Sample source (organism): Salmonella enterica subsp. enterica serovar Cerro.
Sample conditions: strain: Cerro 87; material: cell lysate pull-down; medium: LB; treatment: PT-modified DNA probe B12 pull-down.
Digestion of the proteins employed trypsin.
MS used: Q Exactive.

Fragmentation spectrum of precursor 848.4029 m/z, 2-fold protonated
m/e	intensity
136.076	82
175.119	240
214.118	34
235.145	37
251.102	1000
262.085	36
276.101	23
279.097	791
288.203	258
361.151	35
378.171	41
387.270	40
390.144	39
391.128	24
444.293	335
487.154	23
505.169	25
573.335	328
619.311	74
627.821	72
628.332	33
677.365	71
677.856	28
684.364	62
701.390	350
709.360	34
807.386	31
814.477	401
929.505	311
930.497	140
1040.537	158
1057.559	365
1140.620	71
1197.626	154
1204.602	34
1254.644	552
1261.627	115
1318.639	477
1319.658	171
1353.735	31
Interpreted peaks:
m/z 251.102: a2
m/z 279.097: b2
m/z 1254.644: y12-64
m/z 1318.639: y12
m/z 814.477: y7
m/z 1057.559: y9
m/z 701.390: y6
m/z 444.293: y4
m/z 573.335: y5
m/z 929.505: y8
m/z 288.203: y2
m/z 175.119: y1
m/z 1040.537: y9-17
m/z 1197.626: y11-64
m/z 1261.627: y11
m/z 136.076: Y immonium
m/z 677.365: y13-64(2+)
m/z 684.364: y6-17
m/z 378.171: b3
m/z 387.270: y3
m/z 390.144: int. GGM(ox)Q
m/z 262.085: int. GGM(ox)
m/z 361.151: int. VGGM(ox)
m/z 214.118: int. VGG
m/z 709.360: y13(2+)
m/z 1204.602: y10
m/z 391.128: int. M(ox)QD
m/z 276.101: int. M(ox)Q
Best match: DYVGGM(ox)QDLQEGVIR 99%
PTMs: oxidation on M6
Molecular formula: C71H114N20O26S
Mass error: -1.3 ppm
Matched intensity: 90%
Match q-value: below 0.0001
Residues the ladder does not order: D1-Y2